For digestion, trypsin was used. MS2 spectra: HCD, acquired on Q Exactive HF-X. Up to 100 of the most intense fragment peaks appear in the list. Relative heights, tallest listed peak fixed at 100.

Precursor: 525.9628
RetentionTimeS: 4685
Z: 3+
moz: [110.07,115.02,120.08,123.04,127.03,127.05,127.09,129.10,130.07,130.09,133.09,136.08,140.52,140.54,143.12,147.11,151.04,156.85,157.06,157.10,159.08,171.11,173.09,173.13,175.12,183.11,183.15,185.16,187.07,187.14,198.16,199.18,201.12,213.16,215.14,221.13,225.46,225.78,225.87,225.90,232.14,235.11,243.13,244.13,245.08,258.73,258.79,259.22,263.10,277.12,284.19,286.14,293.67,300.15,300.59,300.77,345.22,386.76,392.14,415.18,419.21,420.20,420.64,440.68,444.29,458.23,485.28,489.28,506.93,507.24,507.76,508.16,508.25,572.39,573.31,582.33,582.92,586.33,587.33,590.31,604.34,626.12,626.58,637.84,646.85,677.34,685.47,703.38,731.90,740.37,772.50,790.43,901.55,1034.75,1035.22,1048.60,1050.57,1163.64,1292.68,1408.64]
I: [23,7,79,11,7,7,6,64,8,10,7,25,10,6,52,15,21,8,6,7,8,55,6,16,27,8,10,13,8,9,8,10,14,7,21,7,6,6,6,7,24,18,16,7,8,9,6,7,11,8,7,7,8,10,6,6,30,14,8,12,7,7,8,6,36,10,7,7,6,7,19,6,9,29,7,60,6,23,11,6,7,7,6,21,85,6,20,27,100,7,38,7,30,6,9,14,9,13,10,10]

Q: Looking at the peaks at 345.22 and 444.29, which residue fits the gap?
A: gap=99.07; residue=valine (V); residue mass=99.07

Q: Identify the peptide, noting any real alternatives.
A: LGLEDFESLKVIGR [99%]

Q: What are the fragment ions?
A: 731.90: y13(2+) | 646.85: y11(2+) | 120.08: immonium F | 582.33: y10(2+) | 171.11: b2 | 143.12: a2 | 772.50: y7 | 444.29: y4 | 901.55: y8 | 345.22: y3 | 572.39: y5 | 703.38: y12(2+) | 175.12: y1 | 232.14: y2 | 637.84: y11-H2O(2+) | 215.14: internal LE-CO | 685.47: y6 | 235.11: internal DF-CO | 173.13: internal SL-CO | 243.13: internal LE | 201.12: internal SL | 386.76: y7(2+) | 1163.64: y10 | 185.16: internal VI-CO | 415.18: internal GLED | 263.10: internal DF | 1292.68: y11 | 183.11: internal SL-H2O | 392.14: internal EDF | 245.08: internal ED | 277.12: internal FE | 213.16: internal VI | 284.19: b3

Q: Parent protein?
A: Serine/threonine-protein kinase 38 (STK38, Q15208), residues 84 to 97.

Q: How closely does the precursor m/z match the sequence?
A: The error is -0.2 ppm, given a calculated m/z of 525.9629.